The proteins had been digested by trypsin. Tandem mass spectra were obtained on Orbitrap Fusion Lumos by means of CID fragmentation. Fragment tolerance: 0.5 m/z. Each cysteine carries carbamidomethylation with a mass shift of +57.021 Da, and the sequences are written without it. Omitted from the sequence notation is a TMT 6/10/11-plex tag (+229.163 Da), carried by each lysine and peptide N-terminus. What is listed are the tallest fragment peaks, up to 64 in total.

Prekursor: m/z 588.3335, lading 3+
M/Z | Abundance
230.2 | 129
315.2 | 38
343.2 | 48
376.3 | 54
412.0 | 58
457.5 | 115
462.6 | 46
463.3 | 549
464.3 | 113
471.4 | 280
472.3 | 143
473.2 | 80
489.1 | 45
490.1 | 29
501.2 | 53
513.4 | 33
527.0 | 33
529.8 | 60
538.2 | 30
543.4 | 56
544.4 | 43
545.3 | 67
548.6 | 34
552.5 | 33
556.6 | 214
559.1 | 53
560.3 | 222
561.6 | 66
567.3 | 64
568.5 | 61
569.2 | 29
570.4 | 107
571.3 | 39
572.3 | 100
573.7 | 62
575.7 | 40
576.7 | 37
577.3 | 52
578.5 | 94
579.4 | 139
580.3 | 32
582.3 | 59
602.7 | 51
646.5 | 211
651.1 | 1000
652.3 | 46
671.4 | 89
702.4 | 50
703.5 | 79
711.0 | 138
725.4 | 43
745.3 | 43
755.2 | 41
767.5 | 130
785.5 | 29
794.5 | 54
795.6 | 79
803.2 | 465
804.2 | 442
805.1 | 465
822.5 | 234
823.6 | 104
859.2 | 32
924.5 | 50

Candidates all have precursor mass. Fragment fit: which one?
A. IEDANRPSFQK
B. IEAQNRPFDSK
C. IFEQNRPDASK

IEAQNRPFDSK, candidate B.

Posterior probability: 99%
Matched peaks: [(343.2, "b1+"), (376.3, "y1+"), (463.3, "y2+"), (464.3, "y2+ 13C"), (471.4, "b6++"), (543.4, "b3+"), (560.3, "y3-H2O+"), (578.5, "y3+"), (646.5, "y9++"), (651.1, "b9++"), (671.4, "b4+"), (711.0, "y10++"), (725.4, "y4+"), (767.5, "b5-H2O+"), (785.5, "b5+"), (822.5, "y5+"), (823.6, "y5+ 13C")]